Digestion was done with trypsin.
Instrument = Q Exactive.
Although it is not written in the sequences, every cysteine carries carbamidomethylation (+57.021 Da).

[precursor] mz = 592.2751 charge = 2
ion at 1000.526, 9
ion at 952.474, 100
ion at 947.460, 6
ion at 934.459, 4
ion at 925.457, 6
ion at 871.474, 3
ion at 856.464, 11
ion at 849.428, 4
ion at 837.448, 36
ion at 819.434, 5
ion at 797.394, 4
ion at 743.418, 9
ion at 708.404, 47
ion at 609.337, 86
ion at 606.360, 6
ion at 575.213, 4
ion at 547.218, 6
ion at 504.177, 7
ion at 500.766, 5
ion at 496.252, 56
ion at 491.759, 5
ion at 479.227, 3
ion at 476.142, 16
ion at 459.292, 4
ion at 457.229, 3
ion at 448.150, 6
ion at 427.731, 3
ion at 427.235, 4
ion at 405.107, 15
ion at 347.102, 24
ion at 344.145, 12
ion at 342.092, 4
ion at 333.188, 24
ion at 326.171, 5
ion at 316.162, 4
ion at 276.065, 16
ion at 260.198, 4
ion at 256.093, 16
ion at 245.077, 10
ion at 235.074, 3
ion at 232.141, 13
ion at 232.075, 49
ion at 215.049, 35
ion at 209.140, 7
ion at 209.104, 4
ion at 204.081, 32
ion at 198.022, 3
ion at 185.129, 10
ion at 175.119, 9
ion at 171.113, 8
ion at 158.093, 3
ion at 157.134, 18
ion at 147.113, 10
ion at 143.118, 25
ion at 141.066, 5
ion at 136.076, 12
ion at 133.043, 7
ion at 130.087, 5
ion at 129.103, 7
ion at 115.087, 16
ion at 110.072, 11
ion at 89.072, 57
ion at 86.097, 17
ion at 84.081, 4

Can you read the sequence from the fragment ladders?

The uncharged mass of the precursor at m/z 592.2751 (2+) is 1182.536 Da.

Reading from the C-terminal end, the y series starts at water plus a proton (19.018):
y1 175.119: +156.101 = R
y2 232.141: +57.022 = G
y3 333.188: +101.047 = T
y4 496.252: +163.064 = Y
y5 609.337: +113.085 = L/I
y6 708.404: +99.067 = V
y7 837.448: +129.044 = E
y8 952.474: +115.026 = D
Interval from the last y ion to the full peptide (MH+): 231.07 = tentatively A + C(+57.02), order unknown

From a start of one proton (1.007), the b ions read from the N-terminal end:
b2 232.075: +231.068 = tentatively A + C(+57.02), order unknown
b3 347.102: +115.027 = D
b4 476.142: +129.040 = E
b5 575.213: +99.071 = V

Reading, N- to C-terminus: (231.068 Da)DEVLYTGR (unresolved stretches are given as masses). Mass does not tell L from I, so L stands for either.

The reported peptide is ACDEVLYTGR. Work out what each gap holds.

231.068: AC[Carbamidomethyl], 231.068 by calculation
Its calculated mass is 1182.534 Da, and the precursor gives 1182.536.

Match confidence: 99%
Peak identities: 952.474: y8; 609.337: y5; 496.252: y4; 232.075: b2; 708.404: y6; 837.448: y7; 204.081: a2; 347.102: b3; 333.188: y3; 86.097: immonium L/I; 276.065: internal CD; 476.142: b4; 405.107: internal CDE; 232.141: y2; 344.145: internal DEV; 136.076: immonium Y; 245.077: internal DE; 175.119: y1; 504.177: internal CDEV; 133.043: immonium C(cam); 547.218: a5; 448.150: a4; 819.434: y7-H2O; 934.459: y8-H2O; 316.162: y3-NH3; 575.213: b5; 457.229: internal DEVL; 479.227: y4-NH3; 158.093: y1-NH3
Probable second peptide in the scan: ALEQHFAQIK (2+), giving 147.113: y1; 185.129: b2; 260.198: y2; 459.292: y4; 606.360: y5; 743.418: y6; 797.394: b7; 871.474: y7; 925.457: b8; 1000.526: y8